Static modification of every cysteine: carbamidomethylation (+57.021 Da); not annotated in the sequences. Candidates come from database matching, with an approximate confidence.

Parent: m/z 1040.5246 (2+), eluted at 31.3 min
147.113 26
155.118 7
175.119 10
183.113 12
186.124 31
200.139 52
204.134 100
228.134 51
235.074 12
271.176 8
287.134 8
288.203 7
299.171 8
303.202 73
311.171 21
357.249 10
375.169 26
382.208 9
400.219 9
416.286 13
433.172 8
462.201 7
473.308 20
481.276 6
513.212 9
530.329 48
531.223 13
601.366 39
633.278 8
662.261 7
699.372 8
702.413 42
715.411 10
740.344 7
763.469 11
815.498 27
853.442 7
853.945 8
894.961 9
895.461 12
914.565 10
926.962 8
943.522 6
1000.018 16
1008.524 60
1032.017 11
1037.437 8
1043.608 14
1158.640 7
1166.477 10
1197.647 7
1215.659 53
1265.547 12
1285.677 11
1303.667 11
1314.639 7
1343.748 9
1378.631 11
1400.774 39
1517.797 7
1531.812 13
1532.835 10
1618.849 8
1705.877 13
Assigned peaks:
147.113,y1
186.124,y2-H2O
200.139,a2
204.134,y2
228.134,b2
235.074,int. M(ox)S
287.134,int. TAGG
299.171,int. AGGL
303.202,y3
311.171,b3-CH4SO
375.169,b3
416.286,y4
462.201,b4
473.308,y5
530.329,y6
531.223,b5-H2O
601.366,y7
633.278,b12 2+
662.261,b6-H2O
702.413,y8
740.344,b14 2+
815.498,y9
853.442,y18 2+
853.945,y18 2+ isotope
894.961,y19-CH4SO 2+
895.461,y19-CH4SO 2+ isotope
914.565,y10
926.962,y19 2+
1008.524,prec-CH4SO 2+
1032.017,prec-NH3 2+
1037.437,b10
1043.608,y11
1158.640,y12
1166.477,b11
1197.647,y13-H2O
1215.659,y13
1265.547,b12
1314.639,b13-CH4SO
1343.748,y14
1378.631,b13
1400.774,y15
1531.812,y16
1618.849,y17
1705.877,y18
Match: NLM(ox)SSMGKGDEVLTAGGLVGK
Conf.: 99%
Molecular formula: C86H150N24O31S2 | Calculated monoisotopic mass: 2079.0340 Da | Precursor mass error: +0.3 ppm | Matched intensity: 84% | Bond coverage: 19 of 20 | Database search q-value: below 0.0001 | Protein match: Sec translocon accessory complex subunit YajC (VSAL_I2434, B6EK64) | Position in protein: 50-70 | Taxon: Aliivibrio salmonicida | Measured neutral mass: 2079.035 Da

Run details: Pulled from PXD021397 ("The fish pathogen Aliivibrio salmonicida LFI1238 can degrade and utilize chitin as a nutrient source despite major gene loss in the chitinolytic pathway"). Origin (species): Aliivibrio salmonicida LFI1238. Protease: trypsin. The fragmentation method was HCD, and the measurements were made on Q Exactive.